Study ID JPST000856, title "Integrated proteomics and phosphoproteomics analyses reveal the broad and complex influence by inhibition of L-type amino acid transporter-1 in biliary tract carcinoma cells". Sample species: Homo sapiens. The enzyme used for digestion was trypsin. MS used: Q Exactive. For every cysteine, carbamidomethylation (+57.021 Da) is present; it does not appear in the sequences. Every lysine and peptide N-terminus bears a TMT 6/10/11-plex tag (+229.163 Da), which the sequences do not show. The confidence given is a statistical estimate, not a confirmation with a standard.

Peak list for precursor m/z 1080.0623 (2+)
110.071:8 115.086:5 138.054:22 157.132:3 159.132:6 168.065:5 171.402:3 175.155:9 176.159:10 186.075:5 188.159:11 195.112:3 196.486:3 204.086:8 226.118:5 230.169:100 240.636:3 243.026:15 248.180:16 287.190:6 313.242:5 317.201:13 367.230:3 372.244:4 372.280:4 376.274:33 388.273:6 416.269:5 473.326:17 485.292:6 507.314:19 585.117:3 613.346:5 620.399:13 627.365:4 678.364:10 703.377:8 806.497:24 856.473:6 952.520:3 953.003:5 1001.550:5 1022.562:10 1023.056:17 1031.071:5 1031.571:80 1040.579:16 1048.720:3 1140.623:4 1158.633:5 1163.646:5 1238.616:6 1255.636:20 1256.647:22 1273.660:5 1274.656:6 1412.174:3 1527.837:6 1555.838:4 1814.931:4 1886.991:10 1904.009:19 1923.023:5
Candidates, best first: {"SVS[Phospho]QERLEDSVLMK": "confident, 99%"}
Chemical formula: C83[13C]8H158N21[15N]2O32PS
Monoisotopic mass: 2158.1111 Da
Share of listed intensity explained: 40%
Stretches of unproven order: S3-R6, L7-D9, S10-V11
Peak assignments: whole tag 230.169, y1 376.274, y5 806.497, b9-H3PO4 isotope 1256.647, b9-H3PO4 1255.636, y2 507.314, y3 620.399, b1 317.201, a2 388.273, b3-H3PO4 485.292, b2 416.269, precursor-H3PO4 2+ 1031.071, b4-H3PO4 613.346, y8 1163.646, b8-H3PO4 1140.623